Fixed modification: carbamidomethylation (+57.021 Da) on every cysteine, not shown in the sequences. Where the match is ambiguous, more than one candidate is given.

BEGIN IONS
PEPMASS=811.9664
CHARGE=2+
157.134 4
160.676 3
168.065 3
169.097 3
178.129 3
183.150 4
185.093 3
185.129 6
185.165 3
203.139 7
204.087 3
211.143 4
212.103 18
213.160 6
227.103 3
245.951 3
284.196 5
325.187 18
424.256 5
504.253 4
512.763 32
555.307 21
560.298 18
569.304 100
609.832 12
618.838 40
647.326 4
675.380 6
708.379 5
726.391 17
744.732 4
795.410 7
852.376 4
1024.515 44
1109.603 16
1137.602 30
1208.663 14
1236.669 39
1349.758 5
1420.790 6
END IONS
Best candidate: ELQRQASPNIVIALA
ID confidence: high, 90%
Competing matches: none in contention
Modifications: none
Chemical formula: C71H123N21O22
Share of listed intensity explained: 85%
Taxon: Mus musculus
Measured neutral mass: 1621.918 Da
Order not shown by the fragments: E1-A6, S7-N9, L14-A15
Peak annotations:
mz,ion
185.093,internal-SP
185.129,y2-H2O
185.165,internal-IV-CO
203.139,y2
212.103,internal-PN
213.160,internal-IV
284.196,internal-VIA
325.187,internal-PNI
424.256,internal-PNIV
504.253,b9-NH3++
512.763,b9++
560.298,b10-H2O++
569.304,b10++
609.832,b11-H2O++
618.838,b11++
675.380,b12++
708.379,b6-H2O
726.391,b6
795.410,b7-H2O
1024.515,b9
1109.603,a10
1137.602,b10
1236.669,b11
1349.758,b12
1420.790,b13

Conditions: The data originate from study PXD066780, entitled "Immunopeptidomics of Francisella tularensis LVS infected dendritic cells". Sample preparation did not include digestion with a protease. The peptides were measured on Q Exactive.